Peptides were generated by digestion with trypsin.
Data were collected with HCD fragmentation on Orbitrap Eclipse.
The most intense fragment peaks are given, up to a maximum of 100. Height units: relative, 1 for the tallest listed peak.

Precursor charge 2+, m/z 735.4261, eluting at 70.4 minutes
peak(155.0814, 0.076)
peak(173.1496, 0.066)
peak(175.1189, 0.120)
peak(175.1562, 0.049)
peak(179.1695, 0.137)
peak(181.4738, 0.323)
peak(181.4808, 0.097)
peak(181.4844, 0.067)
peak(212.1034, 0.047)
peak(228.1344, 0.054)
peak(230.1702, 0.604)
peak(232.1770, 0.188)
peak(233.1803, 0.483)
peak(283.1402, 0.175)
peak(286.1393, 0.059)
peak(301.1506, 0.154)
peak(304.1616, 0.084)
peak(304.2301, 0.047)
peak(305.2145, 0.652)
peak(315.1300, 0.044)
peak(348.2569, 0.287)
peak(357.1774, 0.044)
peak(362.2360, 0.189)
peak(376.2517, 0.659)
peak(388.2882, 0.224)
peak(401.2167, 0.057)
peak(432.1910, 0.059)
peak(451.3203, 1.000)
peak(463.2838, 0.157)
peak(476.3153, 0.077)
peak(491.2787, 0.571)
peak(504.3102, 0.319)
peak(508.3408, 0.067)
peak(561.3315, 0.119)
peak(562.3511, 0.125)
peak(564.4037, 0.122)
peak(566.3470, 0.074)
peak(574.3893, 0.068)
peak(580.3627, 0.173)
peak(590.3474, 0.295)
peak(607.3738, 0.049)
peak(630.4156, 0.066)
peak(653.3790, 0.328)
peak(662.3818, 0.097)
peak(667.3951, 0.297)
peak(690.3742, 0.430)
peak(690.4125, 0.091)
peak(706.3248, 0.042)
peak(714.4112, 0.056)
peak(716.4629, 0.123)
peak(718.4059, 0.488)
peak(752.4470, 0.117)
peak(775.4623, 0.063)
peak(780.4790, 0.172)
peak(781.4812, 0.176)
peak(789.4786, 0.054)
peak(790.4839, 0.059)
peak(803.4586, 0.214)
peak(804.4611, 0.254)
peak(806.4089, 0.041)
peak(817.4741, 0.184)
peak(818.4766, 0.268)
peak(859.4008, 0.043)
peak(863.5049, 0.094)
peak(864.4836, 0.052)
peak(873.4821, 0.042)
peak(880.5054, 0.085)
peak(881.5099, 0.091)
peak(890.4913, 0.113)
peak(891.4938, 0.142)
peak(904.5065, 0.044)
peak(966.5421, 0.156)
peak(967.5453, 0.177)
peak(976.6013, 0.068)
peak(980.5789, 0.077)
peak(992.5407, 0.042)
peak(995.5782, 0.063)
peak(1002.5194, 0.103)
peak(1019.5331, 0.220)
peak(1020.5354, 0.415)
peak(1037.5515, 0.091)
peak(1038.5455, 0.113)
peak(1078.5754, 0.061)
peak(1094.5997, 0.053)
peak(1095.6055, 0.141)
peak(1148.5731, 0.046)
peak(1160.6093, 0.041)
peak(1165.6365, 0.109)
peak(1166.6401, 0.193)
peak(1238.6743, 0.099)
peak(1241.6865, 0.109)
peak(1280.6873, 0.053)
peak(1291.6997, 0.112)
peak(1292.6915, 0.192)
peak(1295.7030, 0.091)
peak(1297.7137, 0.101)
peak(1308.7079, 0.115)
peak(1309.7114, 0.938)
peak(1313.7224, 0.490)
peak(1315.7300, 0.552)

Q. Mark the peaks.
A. 451.3203 is y1+, 376.2517 is b1+, 305.2145 is whole tag, 690.3742 is b4+, 504.3102 is b2+, 667.3951 is y3+, 348.2569 is a1+, 1019.5331 is b7+, 803.4586 is b5+, 967.5453 is y6+ 13C, 580.3627 is y2+, 780.4790 is y4+, 966.5421 is y6+, 562.3511 is y2-H2O+, 561.3315 is b3+, 890.4913 is b6+, 662.3818 is a4+, 476.3153 is a2+, 775.4623 is a5+, 1094.5997 is y7+, 315.1300 is int QGE

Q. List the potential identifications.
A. {"[TMTpro]-AQGELSEK[TMTpro]": "99%"}

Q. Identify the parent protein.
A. Early endosome antigen 1 (Eea1, Q8BL66, Mus musculus), residues 363 to 370.

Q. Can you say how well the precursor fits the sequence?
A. The calculated m/z is 735.4264, so the error is -0.4 ppm.